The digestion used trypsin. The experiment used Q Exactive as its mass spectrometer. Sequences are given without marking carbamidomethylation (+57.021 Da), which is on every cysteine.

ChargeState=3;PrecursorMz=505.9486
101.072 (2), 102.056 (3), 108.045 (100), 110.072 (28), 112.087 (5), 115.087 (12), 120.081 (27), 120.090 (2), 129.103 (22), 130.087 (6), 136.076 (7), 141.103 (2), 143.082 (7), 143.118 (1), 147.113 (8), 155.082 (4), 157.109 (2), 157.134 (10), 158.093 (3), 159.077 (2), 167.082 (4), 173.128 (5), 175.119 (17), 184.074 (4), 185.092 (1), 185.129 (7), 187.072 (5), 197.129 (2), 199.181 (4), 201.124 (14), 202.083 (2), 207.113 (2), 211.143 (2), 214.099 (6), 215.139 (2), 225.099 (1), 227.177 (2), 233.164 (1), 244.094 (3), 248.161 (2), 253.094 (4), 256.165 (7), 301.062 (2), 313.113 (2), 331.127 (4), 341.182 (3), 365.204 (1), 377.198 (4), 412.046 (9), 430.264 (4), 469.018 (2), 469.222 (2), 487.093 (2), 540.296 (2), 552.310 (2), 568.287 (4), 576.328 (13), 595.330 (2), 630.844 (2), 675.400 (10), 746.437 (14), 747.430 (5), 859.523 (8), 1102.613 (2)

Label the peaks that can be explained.
y1 at 175.119, y3 at 377.198, y5 at 576.328, y6 at 675.400, y7 at 746.437, y8 at 859.523, y8++ at 430.264, y11 at 1102.613, y12++ at 595.330, y13++ at 630.844, b2 at 143.082, b3 at 256.165, y1-H2O at 157.109, y1-NH3 at 158.093, y7-NH3++ at 365.204, a2 at 115.087, internal-SGG-H2O at 184.074, internal-SGG at 202.083, internal-GGE at 244.094, internal-SGGE at 331.127, immonium E at 102.056, immonium R-NH3 at 112.087

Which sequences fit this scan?
  AALASGGELAVAKMAR (0.99)

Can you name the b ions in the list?
b2 and b3.

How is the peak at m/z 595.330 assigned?
At m/z 595.330 the ion is y12++, which denotes the last 12 residues (SGGELAVAKMAR), charge 2+.